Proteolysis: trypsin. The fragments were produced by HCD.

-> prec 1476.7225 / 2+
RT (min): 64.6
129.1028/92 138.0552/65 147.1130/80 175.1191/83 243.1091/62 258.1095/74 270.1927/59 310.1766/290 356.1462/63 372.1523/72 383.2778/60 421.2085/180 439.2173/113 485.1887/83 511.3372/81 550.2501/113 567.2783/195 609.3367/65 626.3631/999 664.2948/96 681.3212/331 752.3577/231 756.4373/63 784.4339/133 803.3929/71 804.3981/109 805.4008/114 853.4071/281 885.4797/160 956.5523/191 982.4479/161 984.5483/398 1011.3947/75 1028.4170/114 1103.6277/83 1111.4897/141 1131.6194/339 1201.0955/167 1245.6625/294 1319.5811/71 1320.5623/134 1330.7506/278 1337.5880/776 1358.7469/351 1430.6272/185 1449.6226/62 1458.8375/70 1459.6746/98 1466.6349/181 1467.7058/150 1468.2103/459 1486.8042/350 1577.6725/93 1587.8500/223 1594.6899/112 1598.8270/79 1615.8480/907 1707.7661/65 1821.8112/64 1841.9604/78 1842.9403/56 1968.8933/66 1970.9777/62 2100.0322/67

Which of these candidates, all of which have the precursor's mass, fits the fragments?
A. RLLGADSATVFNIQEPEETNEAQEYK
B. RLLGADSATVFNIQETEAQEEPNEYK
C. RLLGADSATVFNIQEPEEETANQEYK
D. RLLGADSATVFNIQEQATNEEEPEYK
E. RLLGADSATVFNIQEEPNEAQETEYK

Answer: C

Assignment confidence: high, 99%
What each peak is: y1 at 147.1130, y2 at 310.1766, y3 at 439.2173, y4 at 567.2783, y5 at 681.3212, y6 at 752.3577, y7 at 853.4071, y8 at 982.4479, y9 at 1111.4897, y11 at 1337.5880, y12 at 1466.6349, y13 at 1594.6899, y14 at 1707.7661, y15 at 1821.8112, y16 at 1968.8933, b2 at 270.1927, b3 at 383.2778, b5 at 511.3372, b6 at 626.3631, b8 at 784.4339, b9 at 885.4797, b10 at 984.5483, b11 at 1131.6194, b12 at 1245.6625, b13 at 1358.7469, b14 at 1486.8042, b15 at 1615.8480, b18 at 1970.9777, b19 at 2100.0322, y1-H2O at 129.1028, y3-H2O at 421.2085, y4-NH3 at 550.2501, y5-NH3 at 664.2948, y11-H2O at 1319.5811, y11-NH3 at 1320.5623, y13-NH3 at 1577.6725, b6-NH3 at 609.3367, b15-NH3 at 1598.8270, a8 at 756.4373, a10 at 956.5523, a11 at 1103.6277, a13 at 1330.7506, a15 at 1587.8500, prec-H2O++ at 1467.7058, prec-NH3++ at 1468.2103, NQ internal at 243.1091, QE internal at 258.1095, EPE internal at 356.1462, NQE internal at 372.1523, EPEE internal at 485.1887